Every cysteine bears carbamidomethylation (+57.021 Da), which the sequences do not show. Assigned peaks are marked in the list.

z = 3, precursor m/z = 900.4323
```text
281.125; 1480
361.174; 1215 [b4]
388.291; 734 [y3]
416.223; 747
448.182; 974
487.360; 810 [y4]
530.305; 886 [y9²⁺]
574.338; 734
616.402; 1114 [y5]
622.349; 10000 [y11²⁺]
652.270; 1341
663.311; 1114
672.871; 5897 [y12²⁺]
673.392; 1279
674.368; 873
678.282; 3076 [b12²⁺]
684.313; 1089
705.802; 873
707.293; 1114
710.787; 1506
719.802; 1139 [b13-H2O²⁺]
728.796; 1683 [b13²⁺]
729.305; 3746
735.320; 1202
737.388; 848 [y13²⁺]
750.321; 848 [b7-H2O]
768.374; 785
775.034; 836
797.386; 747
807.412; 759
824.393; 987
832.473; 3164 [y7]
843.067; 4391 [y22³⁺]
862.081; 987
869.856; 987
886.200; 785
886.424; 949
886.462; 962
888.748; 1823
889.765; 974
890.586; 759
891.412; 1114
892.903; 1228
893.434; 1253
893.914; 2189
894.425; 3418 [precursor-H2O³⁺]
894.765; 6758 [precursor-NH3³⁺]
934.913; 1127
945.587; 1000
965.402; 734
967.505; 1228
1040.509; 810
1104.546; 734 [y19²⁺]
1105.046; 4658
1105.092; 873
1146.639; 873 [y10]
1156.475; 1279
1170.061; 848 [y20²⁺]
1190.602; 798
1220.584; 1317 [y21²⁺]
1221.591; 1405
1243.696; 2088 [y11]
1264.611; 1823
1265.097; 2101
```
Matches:
- ATSTMEFSHYAETPSNISEEVIKK | near certain, 99%
Elemental formula: C117H183N29O42S; Mass error: -1.7 ppm; Share of listed intensity explained: 49%; Backbone bonds with an ion: 13 of 23; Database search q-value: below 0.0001; Protein match: Elongation factor G (fusA, A0ABY0LZK5); Residues: 690-713

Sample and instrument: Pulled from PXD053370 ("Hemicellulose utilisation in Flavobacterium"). Organism(s): Flavobacterium sp. F52. Sample details: strain: DSM2064 (UW101); material: whole cells; medium: minimal A medium with xyloglucan. The sample was digested using trypsin. The peptides were measured on Orbitrap Fusion.